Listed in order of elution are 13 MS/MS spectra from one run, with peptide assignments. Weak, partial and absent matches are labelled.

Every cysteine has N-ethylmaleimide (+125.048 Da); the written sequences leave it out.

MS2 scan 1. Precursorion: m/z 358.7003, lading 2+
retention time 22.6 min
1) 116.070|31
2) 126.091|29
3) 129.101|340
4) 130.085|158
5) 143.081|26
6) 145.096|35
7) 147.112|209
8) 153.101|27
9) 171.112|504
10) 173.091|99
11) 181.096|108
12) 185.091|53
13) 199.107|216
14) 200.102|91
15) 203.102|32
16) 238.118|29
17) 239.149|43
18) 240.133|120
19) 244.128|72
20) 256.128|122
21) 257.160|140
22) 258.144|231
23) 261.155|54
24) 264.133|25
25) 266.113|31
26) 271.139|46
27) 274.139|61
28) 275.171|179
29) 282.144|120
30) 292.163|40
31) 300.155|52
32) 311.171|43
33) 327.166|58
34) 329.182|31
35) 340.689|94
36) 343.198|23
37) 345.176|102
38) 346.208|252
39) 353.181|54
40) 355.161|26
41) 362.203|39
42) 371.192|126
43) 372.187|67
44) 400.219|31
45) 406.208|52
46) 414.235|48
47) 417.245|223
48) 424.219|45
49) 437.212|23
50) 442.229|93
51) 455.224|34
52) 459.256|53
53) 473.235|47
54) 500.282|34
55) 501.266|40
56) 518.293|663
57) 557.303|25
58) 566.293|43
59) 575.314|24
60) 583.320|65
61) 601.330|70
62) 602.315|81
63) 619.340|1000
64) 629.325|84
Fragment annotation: y(1) +K (147.112), y(2) +Q (275.171), y(3) +A (346.208), y(4) +A (417.245), b(2) +AV (171.112), b(3) +E (300.155), b(4) +A (371.192), b(5) +A (442.229), y(1)-H2O (129.101), y(1)-NH3 (130.085), y(2)-H2O (257.160), y(2)-NH3 (258.144), y(3)-NH3 (329.182), y(4)-NH3 (400.219), b(2)-H2O (153.101), b(3)-H2O (282.144), b(4)-H2O (353.181), b(5)-H2O (424.219), a(4) (343.198), a(5) (414.235), int(AAQ) (271.139)
Proposed peptide: AVEAAQK (moderate)

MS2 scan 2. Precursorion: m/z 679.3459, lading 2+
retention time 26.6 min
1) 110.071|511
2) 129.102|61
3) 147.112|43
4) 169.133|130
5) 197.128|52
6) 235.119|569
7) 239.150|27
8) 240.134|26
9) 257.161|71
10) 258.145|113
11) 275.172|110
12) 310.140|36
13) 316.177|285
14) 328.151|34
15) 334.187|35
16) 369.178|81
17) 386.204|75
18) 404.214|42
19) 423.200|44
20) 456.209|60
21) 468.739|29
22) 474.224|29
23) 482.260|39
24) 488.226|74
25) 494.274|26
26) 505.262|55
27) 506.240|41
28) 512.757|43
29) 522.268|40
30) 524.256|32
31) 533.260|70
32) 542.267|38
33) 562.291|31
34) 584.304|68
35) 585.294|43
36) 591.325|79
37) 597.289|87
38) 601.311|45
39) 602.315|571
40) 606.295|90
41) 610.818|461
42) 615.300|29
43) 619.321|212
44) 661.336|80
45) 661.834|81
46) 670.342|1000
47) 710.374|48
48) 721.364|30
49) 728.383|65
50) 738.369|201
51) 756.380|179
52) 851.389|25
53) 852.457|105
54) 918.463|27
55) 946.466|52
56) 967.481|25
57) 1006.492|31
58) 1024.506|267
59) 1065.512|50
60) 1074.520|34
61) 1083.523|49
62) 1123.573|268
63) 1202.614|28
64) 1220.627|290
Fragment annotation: -
Proposed peptide: unknown

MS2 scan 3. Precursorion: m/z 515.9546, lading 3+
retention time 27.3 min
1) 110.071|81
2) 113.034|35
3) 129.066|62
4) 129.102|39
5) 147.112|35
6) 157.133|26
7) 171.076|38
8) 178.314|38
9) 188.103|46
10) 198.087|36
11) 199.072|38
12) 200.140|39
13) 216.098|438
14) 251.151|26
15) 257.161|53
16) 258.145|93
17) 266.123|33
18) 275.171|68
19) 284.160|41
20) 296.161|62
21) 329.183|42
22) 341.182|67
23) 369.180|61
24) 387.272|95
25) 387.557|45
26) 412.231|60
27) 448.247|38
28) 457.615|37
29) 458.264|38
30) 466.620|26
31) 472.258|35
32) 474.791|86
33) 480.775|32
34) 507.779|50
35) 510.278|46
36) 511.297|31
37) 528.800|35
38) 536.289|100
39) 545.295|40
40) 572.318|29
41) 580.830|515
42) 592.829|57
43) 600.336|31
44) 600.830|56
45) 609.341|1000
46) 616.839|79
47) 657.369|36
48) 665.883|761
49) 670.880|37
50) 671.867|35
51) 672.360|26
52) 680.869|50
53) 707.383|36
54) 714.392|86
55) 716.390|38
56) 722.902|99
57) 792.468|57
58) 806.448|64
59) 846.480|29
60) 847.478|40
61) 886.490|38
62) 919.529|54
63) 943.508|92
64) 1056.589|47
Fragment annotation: y(1) +K (147.112), y(2) +Q (275.171), y(3) +H (412.231), y(4) +V (511.297), y(7) +PAI (792.468), y(8)^2 +R (474.791), y(10)^2 +PD (580.830), y(11)^2 +G (609.341), y(12)^2 +L (665.883), y(13)^2 +N (722.902), b(2) +TN (216.098), b(3) +L (329.183), y(1)-H2O (129.102), y(2)-H2O (257.161), y(2)-NH3 (258.145), y(10)-NH3^2 (572.318), y(11)-H2O^2 (600.336), y(11)-NH3^2 (600.830), y(12)-NH3^2 (657.369), y(13)-NH3^2 (714.392), b(2)-H2O (198.087), b(2)-NH3 (199.072), b(4)-NH3 (369.180), a(2) (188.103), p-NH3^3 (510.278), int(HQ) (266.123), immonium H (110.071)
Proposed peptide: TNLGPDRPAIVHQK (very high)
Bonds covered: 10 of 13
Organism: Rhodotorula toruloides

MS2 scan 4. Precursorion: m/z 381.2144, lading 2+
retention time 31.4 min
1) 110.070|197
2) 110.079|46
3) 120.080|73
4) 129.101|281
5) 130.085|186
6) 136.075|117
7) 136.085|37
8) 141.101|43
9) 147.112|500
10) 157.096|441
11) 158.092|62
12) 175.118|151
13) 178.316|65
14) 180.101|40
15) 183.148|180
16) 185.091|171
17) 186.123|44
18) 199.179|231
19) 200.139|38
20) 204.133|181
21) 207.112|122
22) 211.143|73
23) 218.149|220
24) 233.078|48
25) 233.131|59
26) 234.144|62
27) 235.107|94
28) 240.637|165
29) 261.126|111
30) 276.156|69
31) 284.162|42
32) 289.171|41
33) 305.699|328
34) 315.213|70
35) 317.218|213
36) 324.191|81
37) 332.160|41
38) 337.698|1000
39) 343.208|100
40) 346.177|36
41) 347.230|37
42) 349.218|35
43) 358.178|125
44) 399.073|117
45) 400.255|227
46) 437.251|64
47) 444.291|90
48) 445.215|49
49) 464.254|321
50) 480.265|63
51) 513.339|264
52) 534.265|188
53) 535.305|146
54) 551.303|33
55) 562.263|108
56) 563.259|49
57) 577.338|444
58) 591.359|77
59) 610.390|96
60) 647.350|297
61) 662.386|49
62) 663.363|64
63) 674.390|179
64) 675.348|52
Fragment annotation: y(1) +K (147.112), y(2) +G (204.133), y(3) +I (317.218), y(4) +M[Oxidation] (464.254), y(5) +I (577.338), y(5)^2 (289.171), y(6) +P (674.390), y(6)^2 (337.698), b(2) +SP (185.091), b(4) +IM[Oxidation] (445.215), y(1)-H2O (129.101), y(1)-NH3 (130.085), y(2)-H2O (186.123), y(4)-CH4SO (400.255), y(5)-CH4SO (513.339), y(6)-CH4SO (610.390), y(6)-CH4SO^2 (305.699), a(2) (157.096), p-CH4SO^2 (349.218), int(PI-CO) (183.148), int(PI) (211.143), int(IM[Oxidation]-CO) (233.131), int(IM[Oxidation]) (261.126), int(PIM[Oxidation]) (358.178)
Proposed peptide: SPIM[Oxidation]IGK (high)
Bonds covered: 6 of 6

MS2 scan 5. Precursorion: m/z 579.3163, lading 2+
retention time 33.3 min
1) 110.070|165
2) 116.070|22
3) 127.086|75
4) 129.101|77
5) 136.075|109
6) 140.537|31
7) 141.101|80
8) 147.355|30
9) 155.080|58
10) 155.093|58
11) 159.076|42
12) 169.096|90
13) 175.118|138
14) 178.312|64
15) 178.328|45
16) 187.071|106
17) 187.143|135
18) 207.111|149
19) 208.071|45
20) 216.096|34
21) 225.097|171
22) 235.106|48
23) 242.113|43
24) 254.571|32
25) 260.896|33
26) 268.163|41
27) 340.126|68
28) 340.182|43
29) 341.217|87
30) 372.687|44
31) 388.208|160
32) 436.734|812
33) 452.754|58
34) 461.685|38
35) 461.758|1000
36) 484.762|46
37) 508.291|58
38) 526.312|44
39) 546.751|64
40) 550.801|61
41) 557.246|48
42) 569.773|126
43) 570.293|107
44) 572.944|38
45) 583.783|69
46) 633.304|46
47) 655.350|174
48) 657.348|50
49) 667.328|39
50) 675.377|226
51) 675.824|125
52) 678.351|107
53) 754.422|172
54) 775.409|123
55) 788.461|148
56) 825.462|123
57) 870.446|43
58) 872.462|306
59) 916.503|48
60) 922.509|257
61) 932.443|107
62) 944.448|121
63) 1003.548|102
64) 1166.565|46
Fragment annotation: y(1) +R (175.118), y(6) (675.377), y(7) +L (788.461), y(8) +Q (916.503), y(9) +S (1003.548), y(10)^2 +P (550.801), b(2) +GP (155.080), b(3) +S (242.113), b(6) +QLS (570.293), b(9) +QAT (870.446), a(2) (127.086)
Proposed peptide: GPSQLSQATIR (high)
Bonds covered: 8 of 10
Organism: Rhodotorula toruloides

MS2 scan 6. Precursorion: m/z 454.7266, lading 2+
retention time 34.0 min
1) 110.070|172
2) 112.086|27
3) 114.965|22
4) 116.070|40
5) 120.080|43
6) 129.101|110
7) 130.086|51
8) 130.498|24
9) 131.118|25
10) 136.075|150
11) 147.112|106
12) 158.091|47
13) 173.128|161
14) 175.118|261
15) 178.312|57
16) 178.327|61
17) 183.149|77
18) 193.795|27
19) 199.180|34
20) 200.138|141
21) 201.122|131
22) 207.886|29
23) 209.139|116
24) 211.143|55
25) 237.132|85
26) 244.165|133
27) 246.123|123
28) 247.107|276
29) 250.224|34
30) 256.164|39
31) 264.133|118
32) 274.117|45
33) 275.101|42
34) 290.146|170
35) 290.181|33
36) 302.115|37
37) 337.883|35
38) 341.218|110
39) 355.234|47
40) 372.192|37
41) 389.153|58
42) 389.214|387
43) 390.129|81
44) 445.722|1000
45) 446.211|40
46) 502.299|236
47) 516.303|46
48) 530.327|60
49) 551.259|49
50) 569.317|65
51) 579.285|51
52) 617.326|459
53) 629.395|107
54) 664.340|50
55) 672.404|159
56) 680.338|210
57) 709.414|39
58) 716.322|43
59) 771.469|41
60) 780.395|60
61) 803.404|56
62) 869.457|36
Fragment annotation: y(1) +R (175.118), y(2) +D (290.146), y(3) +V (389.214), y(4) +L (502.299), y(5) +D (617.326), y(6) +Y (780.395), y(1)-NH3 (158.091), y(3)-NH3 (372.192), b(2)-H2O (274.117), b(2)-NH3 (275.101), b(3)-NH3 (390.129), b(6)-H2O (716.322), a(2) (264.133), p-H2O^2 (445.722), p-NH3^2 (446.211), immonium R-NH3 (112.086), immonium Y (136.075)
Proposed peptide: QYDLVDR (very high)
Bonds covered: 6 of 6

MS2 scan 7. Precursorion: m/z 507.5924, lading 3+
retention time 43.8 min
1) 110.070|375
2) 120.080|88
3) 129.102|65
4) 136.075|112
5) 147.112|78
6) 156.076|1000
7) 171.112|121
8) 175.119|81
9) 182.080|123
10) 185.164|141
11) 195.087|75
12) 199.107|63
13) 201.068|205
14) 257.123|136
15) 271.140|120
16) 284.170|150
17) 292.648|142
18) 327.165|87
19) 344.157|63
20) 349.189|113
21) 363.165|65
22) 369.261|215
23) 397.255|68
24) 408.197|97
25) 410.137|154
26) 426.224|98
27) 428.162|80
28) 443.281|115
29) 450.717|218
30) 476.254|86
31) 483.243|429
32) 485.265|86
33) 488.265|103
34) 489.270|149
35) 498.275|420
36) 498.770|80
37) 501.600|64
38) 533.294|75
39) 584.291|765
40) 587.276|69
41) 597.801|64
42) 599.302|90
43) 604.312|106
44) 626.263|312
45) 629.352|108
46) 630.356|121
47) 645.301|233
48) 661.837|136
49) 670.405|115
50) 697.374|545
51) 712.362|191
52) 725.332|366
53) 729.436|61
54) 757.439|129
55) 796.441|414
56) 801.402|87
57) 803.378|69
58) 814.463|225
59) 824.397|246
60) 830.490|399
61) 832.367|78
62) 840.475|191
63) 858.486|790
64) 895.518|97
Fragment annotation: -
Proposed peptide: not identified

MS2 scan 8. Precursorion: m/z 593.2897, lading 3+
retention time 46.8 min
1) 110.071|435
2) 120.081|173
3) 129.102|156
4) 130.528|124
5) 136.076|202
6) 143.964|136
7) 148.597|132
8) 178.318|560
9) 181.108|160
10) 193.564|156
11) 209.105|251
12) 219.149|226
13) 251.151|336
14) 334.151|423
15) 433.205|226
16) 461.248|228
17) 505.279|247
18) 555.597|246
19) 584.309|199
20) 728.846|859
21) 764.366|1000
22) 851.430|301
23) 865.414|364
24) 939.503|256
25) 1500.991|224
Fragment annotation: -
Proposed peptide: not identified

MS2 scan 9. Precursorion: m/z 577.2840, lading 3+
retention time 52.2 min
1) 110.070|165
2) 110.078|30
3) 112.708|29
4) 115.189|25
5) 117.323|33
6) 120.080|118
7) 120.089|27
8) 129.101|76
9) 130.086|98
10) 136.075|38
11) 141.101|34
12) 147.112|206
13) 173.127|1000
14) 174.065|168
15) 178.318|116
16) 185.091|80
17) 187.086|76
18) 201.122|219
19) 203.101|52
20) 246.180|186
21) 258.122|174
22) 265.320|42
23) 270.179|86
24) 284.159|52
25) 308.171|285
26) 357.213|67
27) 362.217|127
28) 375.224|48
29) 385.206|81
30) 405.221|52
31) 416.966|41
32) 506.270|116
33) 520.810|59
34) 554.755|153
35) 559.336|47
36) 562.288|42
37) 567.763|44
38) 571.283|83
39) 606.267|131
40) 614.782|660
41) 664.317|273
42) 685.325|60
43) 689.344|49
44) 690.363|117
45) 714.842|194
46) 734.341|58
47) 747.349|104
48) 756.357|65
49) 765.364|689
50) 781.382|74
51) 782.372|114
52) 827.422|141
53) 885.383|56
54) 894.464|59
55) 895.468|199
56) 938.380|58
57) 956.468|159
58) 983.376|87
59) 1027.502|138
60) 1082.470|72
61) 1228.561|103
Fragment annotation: -
Proposed peptide: unassigned

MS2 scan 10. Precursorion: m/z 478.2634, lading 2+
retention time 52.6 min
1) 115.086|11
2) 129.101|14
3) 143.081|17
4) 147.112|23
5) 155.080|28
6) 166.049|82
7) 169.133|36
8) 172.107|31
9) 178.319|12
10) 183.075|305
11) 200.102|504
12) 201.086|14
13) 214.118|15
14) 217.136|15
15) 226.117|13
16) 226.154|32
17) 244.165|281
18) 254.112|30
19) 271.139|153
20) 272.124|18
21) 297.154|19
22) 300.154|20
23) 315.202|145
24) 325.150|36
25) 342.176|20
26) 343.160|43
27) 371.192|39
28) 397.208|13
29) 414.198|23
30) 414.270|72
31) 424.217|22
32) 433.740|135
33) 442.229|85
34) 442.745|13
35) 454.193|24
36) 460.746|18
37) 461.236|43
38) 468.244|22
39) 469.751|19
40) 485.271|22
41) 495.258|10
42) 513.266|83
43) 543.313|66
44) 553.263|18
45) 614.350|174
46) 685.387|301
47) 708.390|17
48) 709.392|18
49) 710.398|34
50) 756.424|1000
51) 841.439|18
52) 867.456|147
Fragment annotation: y(1) +K (147.112), y(5) (543.313), y(6) +A (614.350), b(5) (342.176), y(1)-H2O (129.101), y(7)-NH3 (710.398), p-NH3^2 (469.751)
Proposed peptide: GGGGLALPEGK (very low)

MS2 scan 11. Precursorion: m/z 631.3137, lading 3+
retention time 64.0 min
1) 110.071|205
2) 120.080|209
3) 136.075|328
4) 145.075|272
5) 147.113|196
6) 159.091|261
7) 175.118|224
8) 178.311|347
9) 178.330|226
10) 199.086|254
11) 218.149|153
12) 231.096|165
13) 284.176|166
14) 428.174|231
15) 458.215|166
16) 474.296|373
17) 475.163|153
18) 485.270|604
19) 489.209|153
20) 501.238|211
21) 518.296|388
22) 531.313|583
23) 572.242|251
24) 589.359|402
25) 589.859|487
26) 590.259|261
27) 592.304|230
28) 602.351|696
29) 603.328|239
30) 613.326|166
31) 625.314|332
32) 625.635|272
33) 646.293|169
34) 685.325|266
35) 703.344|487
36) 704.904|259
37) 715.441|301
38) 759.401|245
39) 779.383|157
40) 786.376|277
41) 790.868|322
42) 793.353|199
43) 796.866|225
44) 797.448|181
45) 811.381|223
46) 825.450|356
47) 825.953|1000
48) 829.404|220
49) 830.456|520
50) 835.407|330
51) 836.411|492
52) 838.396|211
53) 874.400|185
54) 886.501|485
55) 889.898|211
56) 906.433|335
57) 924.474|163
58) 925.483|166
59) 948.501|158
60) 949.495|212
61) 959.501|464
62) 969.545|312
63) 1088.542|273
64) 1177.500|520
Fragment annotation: y(1) +K (147.113), y(2) +A (218.149), y(5) +AEL (531.313), y(6) +A (602.351), y(7) +L (715.441), y(8) +D (830.456), y(9) +E (959.501), y(10) +E (1088.542), b(4) (489.209), b(5) +T (590.259), b(6) +L (703.344), b(10) (1177.500), b(5)-H2O (572.242), b(6)-H2O (685.325), b(7)-H2O (786.376), b(8)-H2O^2 (458.215), p-H2O^3 (625.314), p-NH3^3 (625.635), immonium H (110.071), immonium Y (136.075)
Proposed peptide: HTSYTLTEEDLAAELAK (very high)
Bonds covered: 11 of 16
Organism: Rhodotorula toruloides

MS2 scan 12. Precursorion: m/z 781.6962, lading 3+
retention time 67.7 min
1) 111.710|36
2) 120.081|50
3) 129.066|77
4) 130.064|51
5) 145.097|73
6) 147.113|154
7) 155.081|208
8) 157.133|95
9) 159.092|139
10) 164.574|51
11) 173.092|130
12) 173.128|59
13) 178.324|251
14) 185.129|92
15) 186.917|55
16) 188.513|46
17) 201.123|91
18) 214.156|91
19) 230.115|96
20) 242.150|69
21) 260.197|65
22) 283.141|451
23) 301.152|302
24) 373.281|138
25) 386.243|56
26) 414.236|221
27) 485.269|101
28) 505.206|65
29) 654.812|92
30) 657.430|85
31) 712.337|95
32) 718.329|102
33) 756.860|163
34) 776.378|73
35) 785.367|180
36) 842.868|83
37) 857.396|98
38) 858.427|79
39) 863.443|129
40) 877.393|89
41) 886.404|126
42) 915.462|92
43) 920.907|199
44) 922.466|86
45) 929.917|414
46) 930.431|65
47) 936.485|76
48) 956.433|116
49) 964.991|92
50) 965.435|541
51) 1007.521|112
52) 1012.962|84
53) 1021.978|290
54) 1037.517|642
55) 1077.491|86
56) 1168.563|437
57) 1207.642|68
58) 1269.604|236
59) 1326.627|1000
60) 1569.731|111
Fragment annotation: -
Proposed peptide: no confident match

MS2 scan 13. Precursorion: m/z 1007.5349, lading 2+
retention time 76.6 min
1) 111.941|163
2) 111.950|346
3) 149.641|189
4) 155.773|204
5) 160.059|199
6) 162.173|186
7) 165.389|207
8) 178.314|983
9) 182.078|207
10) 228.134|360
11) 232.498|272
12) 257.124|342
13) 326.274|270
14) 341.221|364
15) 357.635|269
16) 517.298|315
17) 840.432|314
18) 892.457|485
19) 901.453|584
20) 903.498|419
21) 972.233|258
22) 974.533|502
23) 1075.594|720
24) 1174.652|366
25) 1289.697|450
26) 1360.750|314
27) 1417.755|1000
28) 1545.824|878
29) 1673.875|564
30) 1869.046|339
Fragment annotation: -
Proposed peptide: unassigned

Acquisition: Organisms in this study: Yarrowia lipolytica and Rhodotorula toruloides. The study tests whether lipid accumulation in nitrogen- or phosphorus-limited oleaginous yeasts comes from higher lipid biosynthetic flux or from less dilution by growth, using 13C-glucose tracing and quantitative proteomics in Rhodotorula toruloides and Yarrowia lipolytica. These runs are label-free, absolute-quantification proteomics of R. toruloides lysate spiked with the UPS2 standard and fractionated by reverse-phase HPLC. Sample details: strain: IFO0880; material: cells; method: label-free data-dependent acquisition, Orbitrap Fusion Lumos. The peptides come from proteins digested with trypsin. MS/MS fragmentation: HCD.